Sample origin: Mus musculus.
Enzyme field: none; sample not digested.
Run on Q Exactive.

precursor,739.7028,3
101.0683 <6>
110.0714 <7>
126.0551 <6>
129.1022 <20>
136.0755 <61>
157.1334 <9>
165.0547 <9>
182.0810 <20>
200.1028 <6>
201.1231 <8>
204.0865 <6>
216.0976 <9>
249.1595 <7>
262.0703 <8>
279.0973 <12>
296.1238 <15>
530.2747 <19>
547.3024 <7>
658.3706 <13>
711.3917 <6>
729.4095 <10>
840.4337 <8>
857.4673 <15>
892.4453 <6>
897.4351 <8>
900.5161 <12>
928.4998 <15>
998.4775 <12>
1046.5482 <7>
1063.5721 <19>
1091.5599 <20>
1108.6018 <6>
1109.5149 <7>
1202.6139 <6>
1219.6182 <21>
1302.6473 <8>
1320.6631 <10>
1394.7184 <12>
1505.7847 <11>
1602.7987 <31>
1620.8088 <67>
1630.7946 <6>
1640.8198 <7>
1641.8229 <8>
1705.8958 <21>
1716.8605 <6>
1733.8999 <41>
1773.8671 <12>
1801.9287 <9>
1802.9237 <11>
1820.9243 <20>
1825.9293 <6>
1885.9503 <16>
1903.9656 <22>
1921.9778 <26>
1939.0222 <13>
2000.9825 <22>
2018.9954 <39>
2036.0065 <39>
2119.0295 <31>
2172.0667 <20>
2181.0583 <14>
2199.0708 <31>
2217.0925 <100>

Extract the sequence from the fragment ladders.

At charge 3+, a precursor m/z of 739.7028 gives a neutral mass of 2216.087 Da.

y series, read from the C-terminus, beginning at water plus a proton (19.018):
y1 182.0810: +163.0632 = Y
y2 296.1238: +114.0428 = N
y(n) 897.4351: +601.3113 = a gap, left open
y(n) 998.4775: +101.0424 = T
From the final y ion to the full peptide (MH+): 1218.62 = a gap, left open

Reading from the N-terminal end, the b series starts at a proton (1.007):
b(n) 530.2747: +529.2674 = a gap, left open
b(n) 658.3706: +128.0959 = K
b(n) 729.4095: +71.0389 = A
b(n) 857.4673: +128.0578 = Q
b(n) 928.4998: +71.0325 = A
b(n) 1091.5599: +163.0601 = Y
b(n) 1219.6182: +128.0583 = Q
b(n) 1320.6631: +101.0449 = T
b(n) 1505.7847: +185.1216 = a gap consistent with G + K
b(n) 1620.8088: +115.0241 = D
b(n) 1733.8999: +113.0911 = L/I
b(n) 1820.9243: +87.0244 = S
b(n) 1921.9778: +101.0535 = T
b(n) 2036.0065: +114.0287 = N
Step from the final b ion to the whole peptide (MH+ - H2O): 163.08 = Y

Combined: [529.2674 Da]KAQAYQT[185.1216 Da]DLSTNY. These steps give only the mass of each gap. Any L could be I.

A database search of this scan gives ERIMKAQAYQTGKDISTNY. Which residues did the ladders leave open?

529.2674 Da is ERIM, whose residues add up to 529.268.
185.1216 Da is GK, whose residues add up to 185.116.
Whole peptide: calculated 2216.090 Da, measured 2216.087.

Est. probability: 99%
Peak labels: {"182.0810": "y1", "296.1238": "y2", "897.4351": "y8", "998.4775": "y9", "530.2747": "b4", "658.3706": "b5", "729.4095": "b6", "857.4673": "b7", "928.4998": "b8", "1091.5599": "b9", "1219.6182": "b10", "1320.6631": "b11", "1505.7847": "b13", "1620.8088": "b14", "1733.8999": "b15", "1820.9243": "b16", "1921.9778": "b17", "2036.0065": "b18", "279.0973": "y2-NH3", "1109.5149": "y10-NH3", "711.3917": "b6-H2O", "840.4337": "b7-NH3", "1202.6139": "b10-NH3", "1302.6473": "b11-H2O", "1602.7987": "b14-H2O", "1716.8605": "b15-NH3", "1802.9237": "b16-H2O", "1903.9656": "b17-H2O", "2018.9954": "b18-NH3", "1063.5721": "a9", "1705.8958": "a15", "2217.0925": "prec", "200.1028": "int. AQ", "201.1231": "int. IS", "216.0976": "int. TN", "136.0755": "immonium Y"}